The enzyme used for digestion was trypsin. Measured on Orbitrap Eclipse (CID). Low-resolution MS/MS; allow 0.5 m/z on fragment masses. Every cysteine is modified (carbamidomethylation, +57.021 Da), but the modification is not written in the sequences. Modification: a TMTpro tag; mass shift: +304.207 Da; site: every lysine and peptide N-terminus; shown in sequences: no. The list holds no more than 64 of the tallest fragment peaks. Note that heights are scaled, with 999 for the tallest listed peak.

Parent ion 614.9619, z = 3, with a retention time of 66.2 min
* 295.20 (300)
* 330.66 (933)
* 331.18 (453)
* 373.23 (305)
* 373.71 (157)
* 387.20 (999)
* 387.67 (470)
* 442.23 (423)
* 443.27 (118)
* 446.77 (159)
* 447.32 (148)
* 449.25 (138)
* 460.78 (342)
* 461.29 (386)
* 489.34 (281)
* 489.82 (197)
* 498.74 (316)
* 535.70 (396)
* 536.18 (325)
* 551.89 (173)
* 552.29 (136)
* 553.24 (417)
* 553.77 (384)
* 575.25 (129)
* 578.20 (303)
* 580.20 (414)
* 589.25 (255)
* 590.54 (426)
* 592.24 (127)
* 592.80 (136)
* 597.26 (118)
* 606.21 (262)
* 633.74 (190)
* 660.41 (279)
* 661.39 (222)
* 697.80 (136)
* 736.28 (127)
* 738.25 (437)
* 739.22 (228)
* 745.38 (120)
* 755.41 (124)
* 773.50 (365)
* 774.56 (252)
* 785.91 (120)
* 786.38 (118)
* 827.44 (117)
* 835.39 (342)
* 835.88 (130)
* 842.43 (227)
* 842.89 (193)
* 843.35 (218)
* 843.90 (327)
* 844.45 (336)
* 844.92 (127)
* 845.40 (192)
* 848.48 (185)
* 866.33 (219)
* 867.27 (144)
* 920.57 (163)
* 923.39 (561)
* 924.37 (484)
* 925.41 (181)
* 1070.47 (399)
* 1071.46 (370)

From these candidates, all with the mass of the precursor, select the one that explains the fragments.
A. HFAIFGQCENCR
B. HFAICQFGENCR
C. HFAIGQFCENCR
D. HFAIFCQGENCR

Candidate A. Matching the b and y ions to the spectrum gives 21 for A, 14 for B, 17 for C and 17 for D.

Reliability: almost certain, 99%
Identified fragments: b4(2+) (387.20), b3(2+) (330.66), y7 (923.39), y5 (738.25), b1 (442.23), b7(2+) (553.24), y8 (1070.47), y8(2+) (535.70), b4 (773.50), b5(2+) (460.78), y4 (578.20), b2(2+) (295.20), b6(2+) (489.34), b3 (660.41), b2 (589.25), y5 isotope (739.22), y6 (866.33), b5 (920.57), y6 isotope (867.27), y3 (449.25), b9(2+) (697.80), y9(2+) (592.24), b1 isotope (443.27)